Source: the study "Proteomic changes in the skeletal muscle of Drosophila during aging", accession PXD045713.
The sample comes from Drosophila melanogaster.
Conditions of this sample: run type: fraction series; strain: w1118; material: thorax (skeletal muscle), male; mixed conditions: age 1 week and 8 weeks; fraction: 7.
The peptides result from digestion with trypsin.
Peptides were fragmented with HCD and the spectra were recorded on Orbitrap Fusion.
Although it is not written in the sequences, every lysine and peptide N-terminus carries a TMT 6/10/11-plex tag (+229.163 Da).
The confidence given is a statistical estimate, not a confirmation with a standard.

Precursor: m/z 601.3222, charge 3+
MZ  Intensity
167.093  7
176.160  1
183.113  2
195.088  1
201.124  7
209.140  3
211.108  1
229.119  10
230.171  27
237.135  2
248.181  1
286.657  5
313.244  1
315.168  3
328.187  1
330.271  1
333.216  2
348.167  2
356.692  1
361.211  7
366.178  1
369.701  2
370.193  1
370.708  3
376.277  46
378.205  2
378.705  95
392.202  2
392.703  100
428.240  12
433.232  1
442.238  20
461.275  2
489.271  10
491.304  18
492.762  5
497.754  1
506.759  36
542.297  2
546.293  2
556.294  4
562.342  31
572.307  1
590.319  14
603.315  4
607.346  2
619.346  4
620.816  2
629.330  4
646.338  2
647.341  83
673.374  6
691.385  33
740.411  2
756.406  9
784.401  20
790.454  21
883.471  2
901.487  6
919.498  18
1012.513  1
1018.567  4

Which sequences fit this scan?
MQTGHVEVEADK
Confidence: 99%
Could also be: none

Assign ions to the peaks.
internal GH-28 167.093, internal GH 195.088, internal VE-28 201.124, internal HV-28 209.140, internal VE-18 211.108, internal VE 229.119, tag ion 230.171, internal HV 237.135, internal VEV 328.187, a1 333.216, internal HVE-18 348.167, b1 361.211, internal HVE 366.178, y1 376.277, b5^2 392.703, b6-18^2 433.232, b6^2 442.238, a2 461.275, b2 489.271, y2 491.304, b7-18^2 497.754, b7^2 506.759, b8^2 556.294, y3 562.342, b3-18 572.307, b3 590.319, a4 619.346, b9^2 620.816, b4-18 629.330, b4 647.341, y4-18 673.374, y4 691.385, a5 756.406, b5 784.401, y5 790.454, b6 883.471, y6-18 901.487, y6 919.498, b7 1012.513, y7 1018.567

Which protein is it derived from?
Aspartyl-tRNA synthetase, mitochondrial, isoform D (AspRS-m, M9PDL2), residues 545 to 556.

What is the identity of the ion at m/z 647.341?
What appears at m/z 647.341 is b4, namely the first 4 residues (MQTG), charge 1+.

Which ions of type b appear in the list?
b1, b2, b3, b4, b5, b6, b7, b8 and b9.